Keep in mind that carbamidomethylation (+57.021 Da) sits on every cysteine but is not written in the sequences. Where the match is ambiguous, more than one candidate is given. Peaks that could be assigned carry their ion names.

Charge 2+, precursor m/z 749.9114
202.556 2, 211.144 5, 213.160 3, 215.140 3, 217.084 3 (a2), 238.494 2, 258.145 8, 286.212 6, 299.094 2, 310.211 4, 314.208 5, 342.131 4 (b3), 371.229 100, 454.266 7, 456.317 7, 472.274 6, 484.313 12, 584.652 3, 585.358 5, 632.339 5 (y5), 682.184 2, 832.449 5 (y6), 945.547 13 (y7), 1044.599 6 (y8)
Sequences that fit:
1) DEPLVLK(+72.02)TNLER, probability 0.40
2) something unlisted, probability 0.60

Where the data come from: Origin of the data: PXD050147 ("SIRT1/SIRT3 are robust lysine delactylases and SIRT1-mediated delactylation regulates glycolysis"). Source organism: Homo sapiens. HepG2 cell lysates were digested in solution with trypsin. Peptides were enriched with pan anti-Kla or pan anti-Kac antibody beads in NETN buffer, eluted with 0.1% TFA, and analysed label-free on a Q Exactive HF. Conditions of this sample: strain: HepG2; material: cells; health: hepatoblastoma; genotype: SIRT1 knockout; extract: lysine lactylation peptide enrichment (pan anti-Kla). The sample was digested using trypsin. Spectra from Q Exactive HF, fragmentation method HCD.